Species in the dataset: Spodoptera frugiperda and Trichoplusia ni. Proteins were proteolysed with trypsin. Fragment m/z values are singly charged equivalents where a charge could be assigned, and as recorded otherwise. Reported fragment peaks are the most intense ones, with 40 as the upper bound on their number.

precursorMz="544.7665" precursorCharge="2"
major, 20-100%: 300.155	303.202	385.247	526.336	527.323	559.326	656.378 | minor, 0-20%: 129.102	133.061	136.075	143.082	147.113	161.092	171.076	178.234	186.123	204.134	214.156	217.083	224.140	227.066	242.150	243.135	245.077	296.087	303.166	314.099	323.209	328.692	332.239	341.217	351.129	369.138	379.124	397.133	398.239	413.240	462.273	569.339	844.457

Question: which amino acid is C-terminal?
The residue is lysine (K).

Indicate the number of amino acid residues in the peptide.
Its length is 10 residues.

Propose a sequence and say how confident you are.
{"EDSTPPPAFK": 0.99}

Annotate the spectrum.
  147.113 y1
  462.273 y4
  559.326 y5
  656.378 y6
  328.692 y6(2+)
  844.457 y8
  245.077 b2
  129.102 y1-H2O
  227.066 b2-H2O
  314.099 b3-H2O
  217.083 a2

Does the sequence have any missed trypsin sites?
Zero missed sites.